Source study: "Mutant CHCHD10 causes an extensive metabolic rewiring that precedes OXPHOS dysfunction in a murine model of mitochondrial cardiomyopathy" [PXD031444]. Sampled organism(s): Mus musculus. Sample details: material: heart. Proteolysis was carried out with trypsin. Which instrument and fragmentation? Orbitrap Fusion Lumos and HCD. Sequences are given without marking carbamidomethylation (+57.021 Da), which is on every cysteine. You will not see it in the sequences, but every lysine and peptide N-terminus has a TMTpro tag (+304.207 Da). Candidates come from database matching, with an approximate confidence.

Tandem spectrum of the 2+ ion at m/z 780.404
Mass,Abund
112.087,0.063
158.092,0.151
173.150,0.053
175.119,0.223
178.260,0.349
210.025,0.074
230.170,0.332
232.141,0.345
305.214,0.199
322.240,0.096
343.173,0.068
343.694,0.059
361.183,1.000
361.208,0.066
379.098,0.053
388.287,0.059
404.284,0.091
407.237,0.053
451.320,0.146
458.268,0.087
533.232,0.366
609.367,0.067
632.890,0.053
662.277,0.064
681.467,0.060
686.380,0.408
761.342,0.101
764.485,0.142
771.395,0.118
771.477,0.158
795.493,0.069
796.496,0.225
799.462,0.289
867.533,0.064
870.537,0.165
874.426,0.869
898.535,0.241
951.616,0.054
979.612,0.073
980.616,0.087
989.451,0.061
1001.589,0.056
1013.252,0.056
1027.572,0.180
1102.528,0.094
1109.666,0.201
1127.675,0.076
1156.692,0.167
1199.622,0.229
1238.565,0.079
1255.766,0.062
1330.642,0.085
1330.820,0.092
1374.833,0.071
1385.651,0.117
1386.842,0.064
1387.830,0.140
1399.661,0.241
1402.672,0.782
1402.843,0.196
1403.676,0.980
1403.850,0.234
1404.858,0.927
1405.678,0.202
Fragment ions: {"175.119": "y1", "232.141": "y2", "361.183": "y3", "533.232": "y5", "662.277": "y6", "761.342": "y7", "874.426": "y8", "989.451": "y9", "1102.528": "y10", "458.268": "b1", "686.380": "b3", "799.462": "b4", "898.535": "b5", "1027.572": "b6", "1199.622": "b8", "158.092": "y1-NH3", "343.173": "y3-H2O", "870.537": "a5", "771.395": "precursor-H2O++", "112.087": "imm. R-NH3", "305.214": "whole tag"}
Putative peptide: H(+15.99)IDLVEGDEGR (highly likely)
Formula: C59[13C]7H107N17[15N]2O24 | Explained intensity: 42% | Cleavages seen: 9 of 10 | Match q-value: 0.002 | Protein's organism: Mus musculus